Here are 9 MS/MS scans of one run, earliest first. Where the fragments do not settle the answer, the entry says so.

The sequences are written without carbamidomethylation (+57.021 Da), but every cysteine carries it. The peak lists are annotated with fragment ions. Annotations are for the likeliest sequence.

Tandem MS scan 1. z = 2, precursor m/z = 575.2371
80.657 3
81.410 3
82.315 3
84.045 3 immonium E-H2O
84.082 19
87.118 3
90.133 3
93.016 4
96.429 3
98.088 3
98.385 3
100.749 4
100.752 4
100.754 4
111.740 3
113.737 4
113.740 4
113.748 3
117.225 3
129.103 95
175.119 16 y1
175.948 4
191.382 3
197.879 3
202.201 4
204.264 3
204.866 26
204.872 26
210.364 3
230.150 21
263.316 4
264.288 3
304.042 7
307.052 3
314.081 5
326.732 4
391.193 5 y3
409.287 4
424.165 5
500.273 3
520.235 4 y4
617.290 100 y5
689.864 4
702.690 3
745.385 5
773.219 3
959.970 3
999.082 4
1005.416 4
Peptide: (+42.01)-MAACGPETDR
Confidence in the match: 40%
Other candidates: none of these (60%)

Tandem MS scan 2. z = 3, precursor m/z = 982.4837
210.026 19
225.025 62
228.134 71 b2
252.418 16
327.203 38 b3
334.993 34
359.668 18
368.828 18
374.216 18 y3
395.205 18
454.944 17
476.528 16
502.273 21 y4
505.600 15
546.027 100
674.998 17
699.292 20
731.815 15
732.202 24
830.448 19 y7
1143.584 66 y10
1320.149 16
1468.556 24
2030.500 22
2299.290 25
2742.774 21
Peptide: NLVGQAPQGHSQSNQQQGQQSLQQAQR
Confidence in the match: 60%
Other candidates: none of these (40%)

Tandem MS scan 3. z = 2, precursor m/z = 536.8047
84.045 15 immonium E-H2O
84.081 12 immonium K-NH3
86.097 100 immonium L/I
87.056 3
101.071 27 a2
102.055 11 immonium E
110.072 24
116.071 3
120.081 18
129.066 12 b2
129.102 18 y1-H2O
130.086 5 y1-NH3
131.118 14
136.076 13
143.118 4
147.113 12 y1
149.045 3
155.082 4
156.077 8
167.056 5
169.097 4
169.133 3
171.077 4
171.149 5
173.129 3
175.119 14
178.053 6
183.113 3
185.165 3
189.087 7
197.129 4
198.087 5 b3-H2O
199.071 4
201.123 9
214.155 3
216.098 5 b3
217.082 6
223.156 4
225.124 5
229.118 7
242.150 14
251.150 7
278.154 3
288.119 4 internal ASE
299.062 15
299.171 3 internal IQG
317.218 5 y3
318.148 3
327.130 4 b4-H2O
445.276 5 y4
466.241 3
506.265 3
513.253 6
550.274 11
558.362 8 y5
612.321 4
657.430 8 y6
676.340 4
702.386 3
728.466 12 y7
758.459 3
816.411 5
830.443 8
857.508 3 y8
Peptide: GASEAVIQGIK
Confidence in the match: 99%
Theoretical neutral mass: 1071.5924 Da; Explained intensity: 49%; Cleavages seen: 8 of 10
Apparently also in the isolation window: HLAGNGLQGFVSNHR, 3+, precursor 536.28. Ions: 175.119 -> y1; 251.150 -> b2; 513.253 -> y4; 550.274 -> b6; 612.321 -> y5; 816.411 -> y7

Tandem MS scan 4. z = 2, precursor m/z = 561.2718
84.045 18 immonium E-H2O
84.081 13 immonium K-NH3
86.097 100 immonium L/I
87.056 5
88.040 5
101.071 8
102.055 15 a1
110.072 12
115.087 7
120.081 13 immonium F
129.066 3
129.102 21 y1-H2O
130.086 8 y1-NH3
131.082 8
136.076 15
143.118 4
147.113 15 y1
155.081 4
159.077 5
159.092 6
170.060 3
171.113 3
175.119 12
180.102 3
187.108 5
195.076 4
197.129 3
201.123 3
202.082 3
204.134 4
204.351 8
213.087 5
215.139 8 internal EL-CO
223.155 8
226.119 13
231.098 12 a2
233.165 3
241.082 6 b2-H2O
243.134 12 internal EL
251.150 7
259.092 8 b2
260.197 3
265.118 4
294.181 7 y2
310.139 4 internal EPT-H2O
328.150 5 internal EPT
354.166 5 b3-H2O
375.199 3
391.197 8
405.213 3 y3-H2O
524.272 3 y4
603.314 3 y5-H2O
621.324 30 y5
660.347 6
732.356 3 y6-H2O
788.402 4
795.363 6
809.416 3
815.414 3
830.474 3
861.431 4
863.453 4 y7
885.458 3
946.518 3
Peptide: EELEPTEFK
Confidence in the match: 90%
Theoretical neutral mass: 1120.5288 Da; Explained intensity: 59%; Cleavages seen: 5 of 8

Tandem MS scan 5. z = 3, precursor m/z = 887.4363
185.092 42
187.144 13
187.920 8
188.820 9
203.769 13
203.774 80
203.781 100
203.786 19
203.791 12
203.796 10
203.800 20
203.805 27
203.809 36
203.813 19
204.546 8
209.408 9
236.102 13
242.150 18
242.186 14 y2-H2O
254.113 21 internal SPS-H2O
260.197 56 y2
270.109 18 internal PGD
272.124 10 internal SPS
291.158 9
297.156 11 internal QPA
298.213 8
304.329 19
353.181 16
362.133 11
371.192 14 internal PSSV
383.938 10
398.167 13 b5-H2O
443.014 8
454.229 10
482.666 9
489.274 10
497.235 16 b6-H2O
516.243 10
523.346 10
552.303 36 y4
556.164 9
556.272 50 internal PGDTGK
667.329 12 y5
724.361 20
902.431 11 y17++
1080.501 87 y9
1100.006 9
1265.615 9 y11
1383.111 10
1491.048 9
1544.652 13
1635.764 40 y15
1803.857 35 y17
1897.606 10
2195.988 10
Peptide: GSPSSVTLQPAPGDTGKPCGVDYELK
Confidence in the match: 90%
Theoretical neutral mass: 2659.2799 Da; Explained intensity: 40%; Cleavages seen: 7 of 25

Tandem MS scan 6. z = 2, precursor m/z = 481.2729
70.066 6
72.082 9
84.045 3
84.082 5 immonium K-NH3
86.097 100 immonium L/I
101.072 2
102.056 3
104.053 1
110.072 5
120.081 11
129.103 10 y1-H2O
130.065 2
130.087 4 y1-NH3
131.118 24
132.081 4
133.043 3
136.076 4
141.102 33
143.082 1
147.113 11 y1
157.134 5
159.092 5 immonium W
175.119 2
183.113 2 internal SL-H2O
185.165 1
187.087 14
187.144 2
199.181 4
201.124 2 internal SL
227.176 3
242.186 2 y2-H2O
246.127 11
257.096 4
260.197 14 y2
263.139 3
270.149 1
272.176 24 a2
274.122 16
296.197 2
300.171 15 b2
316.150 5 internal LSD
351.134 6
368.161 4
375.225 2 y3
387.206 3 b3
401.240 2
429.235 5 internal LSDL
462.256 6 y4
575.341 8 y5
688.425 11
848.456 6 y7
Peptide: IWSLSDLK
Confidence in the match: 98%
Theoretical neutral mass: 960.5280 Da; Explained intensity: 53%; Cleavages seen: 7 of 7

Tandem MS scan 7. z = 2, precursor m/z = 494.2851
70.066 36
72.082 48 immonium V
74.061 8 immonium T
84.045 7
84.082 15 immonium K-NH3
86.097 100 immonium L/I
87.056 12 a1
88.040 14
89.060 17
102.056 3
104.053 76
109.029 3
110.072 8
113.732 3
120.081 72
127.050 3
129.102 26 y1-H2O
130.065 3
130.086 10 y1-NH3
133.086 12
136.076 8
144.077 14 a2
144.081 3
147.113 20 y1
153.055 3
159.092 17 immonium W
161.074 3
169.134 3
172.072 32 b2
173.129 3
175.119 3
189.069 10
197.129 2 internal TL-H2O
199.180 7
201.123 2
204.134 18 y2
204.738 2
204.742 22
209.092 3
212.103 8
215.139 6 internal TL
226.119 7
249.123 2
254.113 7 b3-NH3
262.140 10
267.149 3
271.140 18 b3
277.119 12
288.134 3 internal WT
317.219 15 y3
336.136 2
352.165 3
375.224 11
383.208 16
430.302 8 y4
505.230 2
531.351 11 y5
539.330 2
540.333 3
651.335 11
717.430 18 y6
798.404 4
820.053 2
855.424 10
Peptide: NGVWTLLGK
Confidence in the match: 50%
Other candidates: NGVWTLIGK (50%)
Leucine and isoleucine cannot be told apart here.

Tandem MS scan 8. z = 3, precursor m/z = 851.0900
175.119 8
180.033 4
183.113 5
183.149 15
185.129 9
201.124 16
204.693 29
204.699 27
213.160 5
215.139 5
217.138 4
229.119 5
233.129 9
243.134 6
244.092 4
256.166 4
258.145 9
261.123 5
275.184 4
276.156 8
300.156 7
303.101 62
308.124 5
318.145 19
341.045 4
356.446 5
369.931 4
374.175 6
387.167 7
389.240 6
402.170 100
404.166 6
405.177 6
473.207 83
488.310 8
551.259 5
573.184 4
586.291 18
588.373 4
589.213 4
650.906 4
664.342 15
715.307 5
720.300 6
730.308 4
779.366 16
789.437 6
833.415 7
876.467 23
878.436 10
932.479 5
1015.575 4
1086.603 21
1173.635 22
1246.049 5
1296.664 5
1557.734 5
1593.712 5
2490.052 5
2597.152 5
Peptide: unidentified

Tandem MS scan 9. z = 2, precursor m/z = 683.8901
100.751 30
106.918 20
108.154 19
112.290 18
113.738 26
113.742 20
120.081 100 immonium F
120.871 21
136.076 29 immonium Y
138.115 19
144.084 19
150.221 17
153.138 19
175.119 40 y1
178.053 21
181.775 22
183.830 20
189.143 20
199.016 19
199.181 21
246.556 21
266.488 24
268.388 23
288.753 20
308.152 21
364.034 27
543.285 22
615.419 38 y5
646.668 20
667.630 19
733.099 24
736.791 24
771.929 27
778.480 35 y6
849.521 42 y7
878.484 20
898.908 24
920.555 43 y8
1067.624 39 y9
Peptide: ADIFAAYITLLR
Confidence in the match: 98%
Theoretical neutral mass: 1365.7656 Da; Explained intensity: 35%; Cleavages seen: 6 of 11

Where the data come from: The proteins had been digested by trypsin. MS used: Q Exactive.